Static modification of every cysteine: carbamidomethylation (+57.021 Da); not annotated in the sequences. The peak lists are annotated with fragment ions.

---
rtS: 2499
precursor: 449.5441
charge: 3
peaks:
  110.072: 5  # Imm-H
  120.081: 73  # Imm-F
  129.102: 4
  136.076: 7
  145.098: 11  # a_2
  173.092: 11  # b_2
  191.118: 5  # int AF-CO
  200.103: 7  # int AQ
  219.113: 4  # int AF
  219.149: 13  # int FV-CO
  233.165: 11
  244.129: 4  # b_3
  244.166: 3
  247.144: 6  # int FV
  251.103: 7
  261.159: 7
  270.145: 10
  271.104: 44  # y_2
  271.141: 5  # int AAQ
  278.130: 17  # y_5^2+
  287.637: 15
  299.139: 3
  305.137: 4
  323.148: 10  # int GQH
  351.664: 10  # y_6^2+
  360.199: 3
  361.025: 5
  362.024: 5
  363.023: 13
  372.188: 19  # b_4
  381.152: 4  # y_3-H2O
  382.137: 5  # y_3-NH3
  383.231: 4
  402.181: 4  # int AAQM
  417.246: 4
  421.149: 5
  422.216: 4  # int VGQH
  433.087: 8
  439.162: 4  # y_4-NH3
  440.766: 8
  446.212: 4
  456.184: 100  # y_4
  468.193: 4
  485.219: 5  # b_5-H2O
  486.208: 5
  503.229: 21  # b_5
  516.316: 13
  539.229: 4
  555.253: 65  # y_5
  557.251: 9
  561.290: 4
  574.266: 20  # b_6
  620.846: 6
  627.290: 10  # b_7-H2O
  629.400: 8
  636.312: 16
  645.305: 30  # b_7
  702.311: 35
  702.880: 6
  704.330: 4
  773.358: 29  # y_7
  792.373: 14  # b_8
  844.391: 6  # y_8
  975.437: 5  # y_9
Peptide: TAAQMAAFVGQHD (0.99)
Modifications: none
Backbone bonds with an ion: 9 of 12
Observed mass: 1345.610 Da
Order not shown by the fragments: T1-A2, G10-Q11, H12-D13

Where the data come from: Organism of origin: Homo sapiens. The peptide ions were fragmented by HCD.